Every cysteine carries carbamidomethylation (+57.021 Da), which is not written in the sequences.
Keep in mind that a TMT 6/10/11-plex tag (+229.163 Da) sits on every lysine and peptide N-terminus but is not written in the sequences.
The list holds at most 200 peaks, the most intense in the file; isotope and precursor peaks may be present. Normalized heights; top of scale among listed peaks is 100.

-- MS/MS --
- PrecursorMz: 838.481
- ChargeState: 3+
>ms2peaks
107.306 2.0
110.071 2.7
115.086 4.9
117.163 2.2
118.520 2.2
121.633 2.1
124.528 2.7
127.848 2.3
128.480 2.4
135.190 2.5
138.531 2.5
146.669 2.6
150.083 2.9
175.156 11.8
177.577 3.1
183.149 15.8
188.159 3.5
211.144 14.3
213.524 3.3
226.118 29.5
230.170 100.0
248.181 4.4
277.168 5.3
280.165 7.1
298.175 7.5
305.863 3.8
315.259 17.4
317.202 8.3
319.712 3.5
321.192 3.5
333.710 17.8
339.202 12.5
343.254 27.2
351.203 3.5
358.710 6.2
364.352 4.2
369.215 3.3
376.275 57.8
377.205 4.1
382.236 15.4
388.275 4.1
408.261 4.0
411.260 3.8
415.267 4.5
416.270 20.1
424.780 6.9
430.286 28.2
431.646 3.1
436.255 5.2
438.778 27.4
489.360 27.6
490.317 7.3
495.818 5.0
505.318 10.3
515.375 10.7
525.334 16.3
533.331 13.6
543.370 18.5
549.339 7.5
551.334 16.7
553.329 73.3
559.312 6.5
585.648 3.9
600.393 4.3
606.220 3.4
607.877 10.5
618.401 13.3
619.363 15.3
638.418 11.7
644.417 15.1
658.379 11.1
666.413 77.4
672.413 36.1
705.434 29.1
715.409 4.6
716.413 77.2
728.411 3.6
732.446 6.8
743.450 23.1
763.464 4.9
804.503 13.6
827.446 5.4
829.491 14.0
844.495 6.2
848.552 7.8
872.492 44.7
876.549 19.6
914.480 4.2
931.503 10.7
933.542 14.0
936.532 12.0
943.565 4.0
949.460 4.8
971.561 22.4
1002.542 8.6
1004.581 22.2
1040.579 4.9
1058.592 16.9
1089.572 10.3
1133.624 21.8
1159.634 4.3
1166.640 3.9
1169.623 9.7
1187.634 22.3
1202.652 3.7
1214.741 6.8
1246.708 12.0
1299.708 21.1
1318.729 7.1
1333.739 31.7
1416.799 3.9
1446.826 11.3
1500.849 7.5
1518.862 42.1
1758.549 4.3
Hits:
1. SVHIPLPQLPLSASQPNEK, 0.90
PTMs: only the fixed ones | Monoisotopic mass: 2512.4419 Da | Neutral mass: 2512.421 Da
What each peak is:
ion	m/z
immonium H	110.071
intact tag	230.170
b(3)++	277.168
PLS-H2O internal	280.165
PLS internal	298.175
b(1)	317.202
b(4)++	333.710
LPQ internal	339.202
y(4)++	358.710
PLSA internal	369.215
y(1)	376.275
b(5)++	382.236
a(2)	388.275
LPLS internal	411.260
b(2)	416.270
PLPQ internal	436.255
b(6)++	438.778
y(2)	505.318
a(3)	525.334
PLPQL internal	549.339
b(8)++	551.334
b(3)	553.329
b(9)++	607.877
y(3)	619.363
a(4)	638.418
b(4)	666.413
y(4)	716.413
b(5)	763.464
y(5)-NH3	827.446
a(6)	848.552
b(6)	876.549
y(6)-NH3	914.480
y(6)	931.503
y(7)	1002.542
y(8)	1089.572
y(9)	1202.652
b(9)	1214.741
y(10)	1299.708

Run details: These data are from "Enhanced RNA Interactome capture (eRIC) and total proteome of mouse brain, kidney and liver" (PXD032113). Material from Mus musculus was analysed. Conditions of this sample: strain: C57BL/6J; genotype: wild type. Cleaved with trypsin. Measurements were performed with Orbitrap Fusion Lumos as the instrument.